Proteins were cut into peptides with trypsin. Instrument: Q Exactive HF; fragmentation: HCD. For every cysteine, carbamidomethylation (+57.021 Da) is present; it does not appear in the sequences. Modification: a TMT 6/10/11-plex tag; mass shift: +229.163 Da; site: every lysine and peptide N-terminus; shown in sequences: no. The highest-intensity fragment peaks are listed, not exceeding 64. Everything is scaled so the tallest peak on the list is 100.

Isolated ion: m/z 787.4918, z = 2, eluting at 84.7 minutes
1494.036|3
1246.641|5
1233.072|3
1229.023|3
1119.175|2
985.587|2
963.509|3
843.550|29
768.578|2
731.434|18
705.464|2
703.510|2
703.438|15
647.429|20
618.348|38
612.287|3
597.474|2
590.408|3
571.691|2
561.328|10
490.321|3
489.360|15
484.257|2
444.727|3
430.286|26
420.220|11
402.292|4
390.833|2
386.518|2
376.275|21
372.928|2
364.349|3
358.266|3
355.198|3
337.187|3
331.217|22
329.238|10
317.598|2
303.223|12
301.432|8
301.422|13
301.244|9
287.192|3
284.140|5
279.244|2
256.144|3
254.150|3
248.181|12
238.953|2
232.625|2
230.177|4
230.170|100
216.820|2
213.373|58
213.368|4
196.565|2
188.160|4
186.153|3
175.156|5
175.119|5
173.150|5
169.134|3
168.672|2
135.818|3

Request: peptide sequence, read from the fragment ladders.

The neutral mass calculated from the precursor m/z 787.4918 and charge 2+ is 1572.969 Da.

y series from the C-terminal end, starting value H2O + H+ (19.018):
y1 376.275: +357.257 = K(+229.16)
y2 489.360: +113.085 = L/I
y3 590.408: +101.048 = T
y4 647.429: +57.021 = G
y6 843.550: +196.121 = a gap that may be P + V (this step gives no order)
From the last y ion to the intact peptide (MH+): 730.43 = an unresolved gap

b ladder as read from the N-terminus, with a proton (1.007) as the base:
b1 331.217: +330.210 = T with the terminal +229.16
b2 430.286: +99.069 = V
b3 561.328: +131.042 = M
b4 618.348: +57.020 = G
b5 731.434: +113.086 = L/I

That gives TVMGL<196.121>GTLK; these steps do not settle the rest. Leu and Ile weigh the same, so both are written L.

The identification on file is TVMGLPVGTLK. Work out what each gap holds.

196.121 = PV (calculated 196.121)
Total: 1572.968 Da calculated, 1572.969 Da from the precursor.

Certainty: confident, 99%
Peaks accounted for:
- whole tag, 230.17
- int PVG, 254.15
- a1, 303.22
- b1, 331.22
- int PVGT, 355.20
- y1-H2O, 358.27
- y1, 376.28
- a2, 402.29
- b2, 430.29
- y2, 489.36
- b3, 561.33
- y3, 590.41
- b4, 618.35
- y4, 647.43
- a5, 703.44
- b5, 731.43
- y6, 843.55